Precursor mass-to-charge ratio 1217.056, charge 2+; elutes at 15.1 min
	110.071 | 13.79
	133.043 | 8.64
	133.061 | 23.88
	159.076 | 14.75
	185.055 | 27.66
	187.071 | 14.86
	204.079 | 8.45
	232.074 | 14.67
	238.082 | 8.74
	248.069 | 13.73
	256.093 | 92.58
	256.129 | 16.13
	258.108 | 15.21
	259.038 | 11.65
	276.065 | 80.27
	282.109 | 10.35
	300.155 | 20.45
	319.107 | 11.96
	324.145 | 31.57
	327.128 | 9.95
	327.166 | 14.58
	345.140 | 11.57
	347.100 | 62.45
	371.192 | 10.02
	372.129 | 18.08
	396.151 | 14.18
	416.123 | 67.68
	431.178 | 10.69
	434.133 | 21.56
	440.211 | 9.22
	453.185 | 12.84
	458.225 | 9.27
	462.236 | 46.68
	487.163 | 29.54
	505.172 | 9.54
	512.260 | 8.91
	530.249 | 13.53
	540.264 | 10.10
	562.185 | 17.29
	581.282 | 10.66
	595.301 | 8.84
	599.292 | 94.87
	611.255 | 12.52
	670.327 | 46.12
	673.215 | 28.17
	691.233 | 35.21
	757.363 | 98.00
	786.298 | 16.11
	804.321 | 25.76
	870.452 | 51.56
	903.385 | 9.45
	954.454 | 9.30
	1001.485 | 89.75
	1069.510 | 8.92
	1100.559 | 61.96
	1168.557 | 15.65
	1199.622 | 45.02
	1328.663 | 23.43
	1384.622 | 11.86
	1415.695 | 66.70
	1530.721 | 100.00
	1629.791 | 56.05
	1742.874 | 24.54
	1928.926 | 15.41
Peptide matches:
#1 DC[Carbamidomethyl]ASAGELVDSEVVMLSAHWEK	99%
Modified residues: carbamidomethylation on C2
Chemical formula: C103H161N27O37S2
Theoretical neutral mass: 2432.0988 Da
Bonds covered: 18 of 21
Precursor neutral mass: 2432.097 Da
Assigned peaks: [(462.236, "y3"), (599.292, "y4"), (670.327, "y5"), (757.363, "y6"), (870.452, "y7"), (1001.485, "y8"), (1100.559, "y9"), (1199.622, "y10"), (1328.663, "y11"), (1415.695, "y12"), (1530.721, "y13"), (1629.791, "y14"), (1742.874, "y15"), (1928.926, "y17"), (276.065, "b2"), (347.100, "b3"), (434.133, "b4"), (505.172, "b5"), (562.185, "b6"), (691.233, "b7"), (804.321, "b8"), (903.385, "b9"), (581.282, "y4-H2O"), (416.123, "b4-H2O"), (487.163, "b5-H2O"), (248.069, "a2"), (319.107, "a3"), (159.076, "internal AS"), (187.071, "internal GE"), (204.079, "internal C[Carbamidomethyl]A-CO"), (232.074, "internal C[Carbamidomethyl]A"), (258.108, "internal AGE"), (300.155, "internal GEL"), (324.145, "internal HW"), (345.140, "internal SAGE"), (371.192, "internal AGEL"), (431.178, "internal VDSE"), (453.185, "internal HWE"), (110.071, "H immonium"), (133.043, "C(cam) immonium")]

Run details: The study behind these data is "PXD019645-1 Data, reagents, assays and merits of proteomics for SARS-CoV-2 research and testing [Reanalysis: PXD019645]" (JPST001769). Proteins were digested with trypsin. Measured on Orbitrap Fusion Lumos.